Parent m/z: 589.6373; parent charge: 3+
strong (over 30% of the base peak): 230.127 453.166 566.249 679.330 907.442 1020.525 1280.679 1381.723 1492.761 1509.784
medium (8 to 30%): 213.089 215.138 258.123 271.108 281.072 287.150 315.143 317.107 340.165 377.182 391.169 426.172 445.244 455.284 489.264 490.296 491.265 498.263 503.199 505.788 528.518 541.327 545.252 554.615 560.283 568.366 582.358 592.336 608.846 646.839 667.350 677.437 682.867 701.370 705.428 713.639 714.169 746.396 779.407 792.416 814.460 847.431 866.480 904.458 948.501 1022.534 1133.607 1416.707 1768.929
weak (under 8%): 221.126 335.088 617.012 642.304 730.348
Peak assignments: y3 +HC[Carbamidomethyl]H at 453.166, y4 +L at 566.249, y5 +L at 679.330, y5^2 at 340.165, y6 +L at 792.416, y7 +D at 907.442, y8 +I at 1020.525, y9 +I at 1133.607, y10 +F at 1280.679, y11 +T at 1381.723, y12 +Q at 1509.784, b2 +AW at 258.123, y12-NH3 at 1492.761, y12-H2O^2 at 746.396, b6-NH3 at 730.348, a2 at 230.127, int. WQ-CO at 287.150, int. WQ at 315.143, int. QTF at 377.182, int. IIDL at 455.284
First choice: AWQTFIIDLLLHC[Carbamidomethyl]H (prob. 99%)
Bond coverage: 10 of 13; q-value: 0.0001; Source protein: Ubiquitin carboxyl-terminal hydrolase 9X (Usp9x, P70398); Taxon: Mus musculus; Peptide ends: one end was not made by the enzyme; Stretches of unproven order: A1-W2, H12-H14

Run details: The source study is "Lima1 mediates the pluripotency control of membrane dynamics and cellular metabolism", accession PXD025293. Species sampled: Mus musculus. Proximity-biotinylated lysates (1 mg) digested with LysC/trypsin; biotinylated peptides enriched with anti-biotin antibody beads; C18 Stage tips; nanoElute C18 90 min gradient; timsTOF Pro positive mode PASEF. Sample conditions: treatment: proximity-dependent biotinylation of Lima1 interactors; extract: anti-biotin antibody enrichment of biotinylated peptides. The digestion used trypsin. Tandem mass spectra were obtained on timsTOF Pro. Note that fragments of known charge are reported as if singly charged.